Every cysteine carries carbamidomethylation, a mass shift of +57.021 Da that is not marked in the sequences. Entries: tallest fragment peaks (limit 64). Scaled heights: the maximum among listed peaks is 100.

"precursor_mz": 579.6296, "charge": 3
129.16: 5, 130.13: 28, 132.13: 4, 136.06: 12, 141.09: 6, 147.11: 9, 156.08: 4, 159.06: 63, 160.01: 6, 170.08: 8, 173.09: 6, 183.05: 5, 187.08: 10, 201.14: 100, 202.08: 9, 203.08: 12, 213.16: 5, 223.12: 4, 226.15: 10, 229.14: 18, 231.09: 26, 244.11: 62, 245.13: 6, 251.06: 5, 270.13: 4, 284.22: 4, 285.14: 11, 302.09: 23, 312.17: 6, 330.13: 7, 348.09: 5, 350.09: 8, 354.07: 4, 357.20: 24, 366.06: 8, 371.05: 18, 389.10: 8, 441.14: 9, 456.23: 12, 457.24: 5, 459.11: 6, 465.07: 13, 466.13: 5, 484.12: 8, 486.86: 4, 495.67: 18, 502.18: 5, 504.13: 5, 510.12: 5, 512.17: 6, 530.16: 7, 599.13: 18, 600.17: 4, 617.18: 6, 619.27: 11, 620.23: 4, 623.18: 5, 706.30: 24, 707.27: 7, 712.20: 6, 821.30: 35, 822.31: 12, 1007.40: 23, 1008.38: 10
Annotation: 147.11 [y1], 244.11 [y2], 357.20 [y3], 456.23 [y4], 619.27 [y5], 706.30 [y6], 821.30 [y7], 1007.40 [y8], 504.13 [y8^2], 330.13 [b3], 459.11 [b4], 530.16 [b5], 617.18 [b6], 366.06 [b7^2], 226.15 [y2-H2O], 312.17 [b3-H2O], 441.14 [b4-H2O], 512.17 [b5-H2O], 599.13 [b6-H2O], 201.14 [a2], 302.09 [a3], 502.18 [a5], 229.14 [b2 or y4^2], 495.67 [y8-NH3^2 or y8-H2O^2], 136.06 [imm(Y)], 159.06 [imm(W)], 600.17 [b6-H2O M+1], 620.23 [y5 M+1], 707.27 [y6 M+1], 822.31 [y7 M+1], 1008.38 [y8 M+1]
Rank 1: DITEASIWDSYVLPK
Confidence: 99%
Other possibilities: n/a
Calculated monoisotopic mass: 1735.8669 Da | Intensity explained: 68% | Backbone bonds with an ion: 12 of 14 | Source protein: Small ribosomal subunit protein eS26 (RpS26, P13008)

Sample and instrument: The study covers Drosophila melanogaster and Homo sapiens. Conditions of this sample: strain: S2. Digestion was done with trypsin. Instrument of acquisition: Orbitrap Fusion. Fragment m/z values are accurate only to about 0.5.